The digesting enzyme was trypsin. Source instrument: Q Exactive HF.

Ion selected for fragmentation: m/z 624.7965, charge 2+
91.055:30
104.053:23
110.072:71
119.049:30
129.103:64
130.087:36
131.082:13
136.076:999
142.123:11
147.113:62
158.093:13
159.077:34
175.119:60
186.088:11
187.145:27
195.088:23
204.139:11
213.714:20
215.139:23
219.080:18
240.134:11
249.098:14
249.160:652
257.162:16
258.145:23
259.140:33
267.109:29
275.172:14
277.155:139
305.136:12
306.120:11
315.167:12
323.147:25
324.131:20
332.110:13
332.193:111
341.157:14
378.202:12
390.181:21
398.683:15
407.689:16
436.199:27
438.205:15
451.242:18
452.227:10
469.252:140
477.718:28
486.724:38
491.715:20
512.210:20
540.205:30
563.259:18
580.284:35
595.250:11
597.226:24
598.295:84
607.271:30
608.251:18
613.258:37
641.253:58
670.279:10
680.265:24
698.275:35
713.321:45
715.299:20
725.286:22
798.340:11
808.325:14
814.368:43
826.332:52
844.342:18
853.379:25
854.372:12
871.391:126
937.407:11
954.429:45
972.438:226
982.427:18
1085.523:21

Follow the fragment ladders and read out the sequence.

With m/z 624.7965 and charge 2+, the precursor has a neutral mass of 1247.578 Da.

y series from the C-terminal end, starting value H2O + H+ (19.018):
y1 147.113: +128.095 = K
y2 275.172: +128.059 = Q
y3 332.193: +57.021 = G
y4 469.252: +137.059 = H
y5 598.295: +129.043 = E
y6 713.321: +115.026 = D
y7 814.368: +101.047 = T
y8 871.391: +57.023 = G
y9 972.438: +101.047 = T
y10 1085.523: +113.085 = L/I
The last y ion falls 163.06 short of MH+, which corresponds to Y

From the N-terminus, the b series, with one proton (1.007) as its origin:
b2 277.155: +276.148 = a gap that fits L/I + Y (order open)
b3 378.202: +101.047 = T

YLTGTDEHGQK matches; calculated mass 1247.578 Da. These steps cannot tell L from I.

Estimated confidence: 99%
Identified fragments: 110.072: H immonium; 129.103: y1-18; 130.087: y1-17; 131.082: internal-TG-28; 136.076: Y immonium; 147.113: y1; 158.093: internal-GQ-28; 159.077: internal-TG; 186.088: internal-GQ; 187.145: internal-LT-28; 195.088: internal-HG; 215.139: internal-LT; 249.098: internal-EH-18; 249.160: a2; 257.162: y2-18; 258.145: y2-17; 267.109: internal-EH; 275.172: y2; 277.155: b2; 306.120: internal-EHG-18; 315.167: y3-17; 323.147: internal-HGQ; 324.131: internal-EHG; 332.193: y3; 378.202: b3; 398.683: y7-18^2; 407.689: y7^2; 436.199: y8^2; 451.242: y4-18; 452.227: y4-17; 469.252: y4; 477.718: y9-18^2; 486.724: y9^2; 580.284: y5-18; 598.295: y5; 713.321: y6; 814.368: y7; 853.379: y8-18; 854.372: y8-17; 871.391: y8; 954.429: y9-18; 972.438: y9; 1085.523: y10